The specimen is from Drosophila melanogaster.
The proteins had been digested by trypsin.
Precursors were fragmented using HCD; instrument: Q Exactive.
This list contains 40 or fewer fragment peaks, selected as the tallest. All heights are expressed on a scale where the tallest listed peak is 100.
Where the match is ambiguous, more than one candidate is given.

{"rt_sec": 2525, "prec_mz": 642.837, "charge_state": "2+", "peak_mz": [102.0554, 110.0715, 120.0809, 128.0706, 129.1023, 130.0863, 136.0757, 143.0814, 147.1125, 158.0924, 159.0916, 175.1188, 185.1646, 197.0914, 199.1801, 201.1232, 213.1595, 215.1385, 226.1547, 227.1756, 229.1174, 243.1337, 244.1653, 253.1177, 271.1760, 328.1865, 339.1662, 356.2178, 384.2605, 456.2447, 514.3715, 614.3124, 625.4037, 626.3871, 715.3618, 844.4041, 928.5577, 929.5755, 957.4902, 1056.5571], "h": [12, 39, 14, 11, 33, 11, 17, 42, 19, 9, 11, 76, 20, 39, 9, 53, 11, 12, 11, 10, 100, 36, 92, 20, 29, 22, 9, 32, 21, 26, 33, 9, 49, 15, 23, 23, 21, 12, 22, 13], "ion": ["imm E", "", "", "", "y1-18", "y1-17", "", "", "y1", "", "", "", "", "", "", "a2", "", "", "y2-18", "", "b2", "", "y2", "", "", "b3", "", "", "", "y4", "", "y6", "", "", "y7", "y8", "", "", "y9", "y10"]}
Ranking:
  VEVLETGTPDPK (confident)
Matched intensity: 44%; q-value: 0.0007; Measured neutral mass: 1283.659 Da; Order taken from the database: V1-E2, G7-T8, P9-D10